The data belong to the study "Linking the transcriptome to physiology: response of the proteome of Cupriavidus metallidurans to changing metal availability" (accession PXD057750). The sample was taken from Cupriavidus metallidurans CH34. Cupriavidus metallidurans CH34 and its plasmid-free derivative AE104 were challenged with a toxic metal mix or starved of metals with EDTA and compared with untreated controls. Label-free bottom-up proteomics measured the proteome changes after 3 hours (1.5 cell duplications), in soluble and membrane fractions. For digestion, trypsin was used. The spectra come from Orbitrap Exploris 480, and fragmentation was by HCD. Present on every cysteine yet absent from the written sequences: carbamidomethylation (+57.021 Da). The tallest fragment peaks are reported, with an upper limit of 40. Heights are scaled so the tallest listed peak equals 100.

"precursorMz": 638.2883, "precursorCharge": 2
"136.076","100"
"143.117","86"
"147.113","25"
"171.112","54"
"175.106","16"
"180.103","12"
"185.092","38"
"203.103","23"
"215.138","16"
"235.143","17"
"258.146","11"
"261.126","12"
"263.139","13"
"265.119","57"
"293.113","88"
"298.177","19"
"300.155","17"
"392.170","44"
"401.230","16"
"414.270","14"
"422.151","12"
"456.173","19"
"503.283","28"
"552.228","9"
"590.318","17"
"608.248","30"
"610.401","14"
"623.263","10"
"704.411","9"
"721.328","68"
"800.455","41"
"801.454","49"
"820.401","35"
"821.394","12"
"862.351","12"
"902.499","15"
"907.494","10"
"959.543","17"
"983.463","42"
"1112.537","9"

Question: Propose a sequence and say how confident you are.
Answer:
#1 YEYVLTDCGR [secure]

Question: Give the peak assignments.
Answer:
136.076: immonium Y
215.138: internal LT
235.143: internal YV-CO
263.139: internal YV
265.119: a2
293.113: b2
392.170: y3
456.173: b3
608.248: y5
721.328: y6
820.401: y7
983.463: y8